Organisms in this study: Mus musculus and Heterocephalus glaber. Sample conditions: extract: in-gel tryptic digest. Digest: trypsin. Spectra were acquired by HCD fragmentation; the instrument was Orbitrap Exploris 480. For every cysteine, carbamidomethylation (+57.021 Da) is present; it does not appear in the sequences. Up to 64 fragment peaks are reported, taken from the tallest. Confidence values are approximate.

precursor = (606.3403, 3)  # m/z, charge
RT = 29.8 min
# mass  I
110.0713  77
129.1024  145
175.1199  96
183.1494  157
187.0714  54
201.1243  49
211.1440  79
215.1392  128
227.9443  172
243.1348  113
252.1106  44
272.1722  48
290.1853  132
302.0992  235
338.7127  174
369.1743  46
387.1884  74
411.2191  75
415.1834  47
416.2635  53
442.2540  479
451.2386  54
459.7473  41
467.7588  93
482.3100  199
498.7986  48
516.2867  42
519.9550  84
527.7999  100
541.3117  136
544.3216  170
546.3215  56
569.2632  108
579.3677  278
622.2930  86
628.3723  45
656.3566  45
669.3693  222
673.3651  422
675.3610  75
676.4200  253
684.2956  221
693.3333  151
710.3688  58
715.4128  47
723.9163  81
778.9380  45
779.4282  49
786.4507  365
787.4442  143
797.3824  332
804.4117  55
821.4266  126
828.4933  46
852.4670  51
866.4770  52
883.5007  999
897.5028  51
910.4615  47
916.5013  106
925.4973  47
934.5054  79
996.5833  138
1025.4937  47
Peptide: IEQHNAKLPLEQQIR
Match probability: 99%
Modifications: none
Formula: C79H133N25O24
Monoisotopic mass: 1815.9955 Da
Explained intensity: 53%
Cleavages seen: 12 of 14
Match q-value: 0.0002
From protein: Ketohexokinase isoform X1 (Khk, A0AAX6SLF3)
Residues: 198-212
Observed mass: 1815.999 Da
Peak assignments: 175.1199 y1 | 416.2635 y3 | 544.3216 y4 | 673.3651 y5 | 786.4507 y6 | 883.5007 y7 | 442.2540 y7++ | 996.5833 y8 | 498.7986 y8++ | 723.9163 y12++ | 852.4670 y14++ | 243.1348 b2 | 622.2930 b5 | 693.3333 b6 | 821.4266 b7 | 411.2191 b7++ | 934.5054 b8 | 467.7588 b8++ | 516.2867 b9++ | 866.4770 y7-NH3 | 778.9380 y13-H2O++ | 779.4282 y13-NH3++ | 804.4117 b7-NH3 | 916.5013 b8-H2O | 215.1392 a2 | 183.1494 LP-CO internal | 211.1440 LP internal | 252.1106 HN internal | 110.0713 H immonium